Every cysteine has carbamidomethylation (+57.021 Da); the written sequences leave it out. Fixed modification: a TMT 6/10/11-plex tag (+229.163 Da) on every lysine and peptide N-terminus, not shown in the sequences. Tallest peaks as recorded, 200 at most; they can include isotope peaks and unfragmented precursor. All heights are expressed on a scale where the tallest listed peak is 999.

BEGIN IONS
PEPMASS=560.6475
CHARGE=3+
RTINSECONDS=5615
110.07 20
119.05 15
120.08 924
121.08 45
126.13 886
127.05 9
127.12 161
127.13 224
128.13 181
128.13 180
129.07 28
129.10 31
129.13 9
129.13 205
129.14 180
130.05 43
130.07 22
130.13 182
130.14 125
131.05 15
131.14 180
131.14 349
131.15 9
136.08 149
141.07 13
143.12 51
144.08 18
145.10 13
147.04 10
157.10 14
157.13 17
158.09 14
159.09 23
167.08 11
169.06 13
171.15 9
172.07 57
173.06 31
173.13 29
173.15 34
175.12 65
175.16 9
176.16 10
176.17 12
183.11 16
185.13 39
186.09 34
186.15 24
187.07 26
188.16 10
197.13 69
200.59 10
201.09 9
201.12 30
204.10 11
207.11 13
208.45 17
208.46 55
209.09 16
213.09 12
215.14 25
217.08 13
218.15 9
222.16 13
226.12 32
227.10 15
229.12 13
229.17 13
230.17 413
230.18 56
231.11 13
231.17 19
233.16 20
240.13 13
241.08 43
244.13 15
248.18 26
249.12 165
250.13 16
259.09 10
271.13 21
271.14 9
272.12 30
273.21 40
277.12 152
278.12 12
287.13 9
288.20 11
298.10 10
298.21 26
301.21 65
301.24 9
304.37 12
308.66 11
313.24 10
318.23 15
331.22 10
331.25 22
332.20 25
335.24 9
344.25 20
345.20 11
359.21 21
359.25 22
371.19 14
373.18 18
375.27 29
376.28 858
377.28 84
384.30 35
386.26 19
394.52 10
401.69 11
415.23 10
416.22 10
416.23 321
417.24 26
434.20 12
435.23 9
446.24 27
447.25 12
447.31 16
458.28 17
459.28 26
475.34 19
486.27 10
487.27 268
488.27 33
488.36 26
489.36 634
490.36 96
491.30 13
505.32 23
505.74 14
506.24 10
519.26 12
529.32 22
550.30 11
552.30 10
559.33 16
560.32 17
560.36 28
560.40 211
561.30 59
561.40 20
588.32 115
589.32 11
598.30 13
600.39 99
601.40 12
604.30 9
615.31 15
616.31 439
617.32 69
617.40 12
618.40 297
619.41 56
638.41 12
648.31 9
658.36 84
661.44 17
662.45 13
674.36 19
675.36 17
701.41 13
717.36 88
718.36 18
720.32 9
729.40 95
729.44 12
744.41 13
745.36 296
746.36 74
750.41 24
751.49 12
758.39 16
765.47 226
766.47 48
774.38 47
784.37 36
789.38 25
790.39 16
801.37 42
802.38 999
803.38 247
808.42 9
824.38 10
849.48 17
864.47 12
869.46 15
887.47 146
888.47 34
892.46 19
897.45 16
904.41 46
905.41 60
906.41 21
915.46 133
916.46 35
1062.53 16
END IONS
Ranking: {"ADAEEGIFEIK": 0.99}
PTMs: only the fixed ones; Calculated mass: 1678.9183 Da; Explained intensity: 77%; Cleavages seen: 10 of 10; From protein: TBC1 domain family member 2A (TBC1D2, Q9BYX2); Organism: Homo sapiens; Neutral mass: 1678.921 Da; Residues the ladder does not order: none
Labelled peaks: imm. F 120.08 | imm. F isotope 121.08 | reporter 126.13 | reporter 127.12 | reporter 127.13 | reporter 128.13 | reporter 128.13 | reporter 129.13 | reporter 129.13 | reporter 129.14 | reporter 130.13 | reporter 130.14 | reporter 131.14 | reporter 131.14 | reporter 131.15 | internal-DA 187.07 | internal-AE 201.09 | intact tag 230.17 | intact tag isotope 231.17 | internal-EE-H2O 241.08 | internal-FE-CO 249.12 | internal-FE-CO isotope 250.13 | internal-EE 259.09 | a(1) 273.21 | internal-FE 277.12 | internal-FE isotope 278.12 | b(1) 301.21 | y(1)-NH3 359.25 | y(1) 376.28 | y(1) isotope 377.28 | b(2) 416.23 | b(2) isotope 417.24 | a(3) 459.28 | b(3) 487.27 | b(3) isotope 488.27 | y(2) 489.36 | y(2) isotope 490.36 | a(4) 588.32 | a(4) isotope 589.32 | b(4)-H2O 598.30 | y(3)-H2O 600.39 | y(3)-H2O isotope 601.40 | b(4) 616.31 | b(4) isotope 617.32 | y(3) 618.40 | y(3) isotope 619.41 | a(5) 717.36 | a(5) isotope 718.36 | b(5) 745.36 | b(5) isotope 746.36 | y(4) 765.47 | y(4) isotope 766.47 | a(6) 774.38 | b(6)-H2O 784.37 | b(6) 802.38 | b(6) isotope 803.38 | a(7) 887.47 | a(7) isotope 888.47 | b(7)-H2O 897.45 | b(7) 915.46 | b(7) isotope 916.46 | b(8) 1062.53

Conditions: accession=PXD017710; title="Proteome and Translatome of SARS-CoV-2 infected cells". Species sampled: Homo sapiens. Digestion enzyme: trypsin. MS2 spectra: HCD, acquired on Q Exactive HF.